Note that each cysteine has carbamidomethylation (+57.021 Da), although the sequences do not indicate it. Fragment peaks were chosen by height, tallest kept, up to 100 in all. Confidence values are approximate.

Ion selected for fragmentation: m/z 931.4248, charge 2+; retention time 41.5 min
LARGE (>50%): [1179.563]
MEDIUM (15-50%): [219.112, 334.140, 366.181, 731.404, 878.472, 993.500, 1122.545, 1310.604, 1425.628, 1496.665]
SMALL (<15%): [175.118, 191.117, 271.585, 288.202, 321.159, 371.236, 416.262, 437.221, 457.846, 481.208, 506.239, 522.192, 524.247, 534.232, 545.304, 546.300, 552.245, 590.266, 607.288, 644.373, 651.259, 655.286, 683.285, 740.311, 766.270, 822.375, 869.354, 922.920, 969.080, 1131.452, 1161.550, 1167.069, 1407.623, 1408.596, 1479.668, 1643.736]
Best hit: AFFADMGEDFSVEQLR
Confidence: firm, 99%
PTMs: none; Chemical formula: C83H120N20O27S; Calculated monoisotopic mass: 1860.8352 Da; Share of listed intensity explained: 93%; Source protein: FeS cluster assembly protein SufD (sufD, A0A0D8FYZ7); Position in protein: 371-386; Neutral mass: 1860.835 Da
Ion assignments:
y10: 1179.563
y12: 1425.628
y11: 1310.604
y8: 993.500
y13: 1496.665
y6: 731.404
y9: 1122.545
b3: 366.181
y7: 878.472
b2: 219.112
int FAD: 334.140
b5: 552.245
y4: 545.304
a2: 191.117
y14: 1643.736
y5: 644.373
y14²⁺: 822.375
y3: 416.262
b6: 683.285
y1: 175.118
b5-H2O: 534.232
prec-NH3²⁺: 922.920
b4: 437.221
b8: 869.354
int FFAD: 481.208
b7: 740.311
b10: 1131.452
y10-H2O: 1161.550
y2: 288.202
y12-H2O: 1407.623
y12-NH3: 1408.596
a5: 524.247
a6: 655.286

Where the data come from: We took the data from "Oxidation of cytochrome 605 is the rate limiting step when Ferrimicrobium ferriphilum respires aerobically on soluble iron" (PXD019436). The origin of the sample is Ferrimicrobium acidiphilum DSM 19497. Sample conditions: strain: DSM 19497; material: cells. Digestion protease: trypsin. Acquired on Orbitrap Fusion with HCD.